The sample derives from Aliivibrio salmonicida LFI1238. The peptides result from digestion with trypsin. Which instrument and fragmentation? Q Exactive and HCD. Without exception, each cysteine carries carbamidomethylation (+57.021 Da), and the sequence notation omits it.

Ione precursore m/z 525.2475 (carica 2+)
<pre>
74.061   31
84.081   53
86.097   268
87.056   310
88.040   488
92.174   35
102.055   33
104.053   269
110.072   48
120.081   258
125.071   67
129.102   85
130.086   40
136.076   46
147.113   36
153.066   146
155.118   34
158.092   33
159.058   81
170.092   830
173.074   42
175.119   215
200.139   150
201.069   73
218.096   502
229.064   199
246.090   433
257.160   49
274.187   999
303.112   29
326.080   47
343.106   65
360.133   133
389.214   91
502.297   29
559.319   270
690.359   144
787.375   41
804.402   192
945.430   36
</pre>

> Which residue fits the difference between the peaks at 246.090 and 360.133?
The residue mass of asparagine (N) is 114.043, which matches the gap of 114.043.

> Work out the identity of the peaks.
immonium L/I 86.097 | a1 87.056 | immonium D 88.040 | immonium M 104.053 | y1-17 158.092 | y1 175.119 | a2 218.096 | b2-17 229.064 | b2 246.090 | y2-17 257.160 | y2 274.187 | int(NMG) 303.112 | b3-17 343.106 | b3 360.133 | y3 389.214 | y4 502.297 | y5 559.319 | y6 690.359 | y7-17 787.375 | y7 804.402

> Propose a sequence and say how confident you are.
NMNMGIDVR
Confidence: 0.99

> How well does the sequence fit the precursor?
Theoretical m/z 525.2470; mass error +1.0 ppm.

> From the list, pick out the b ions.
b2 and b3.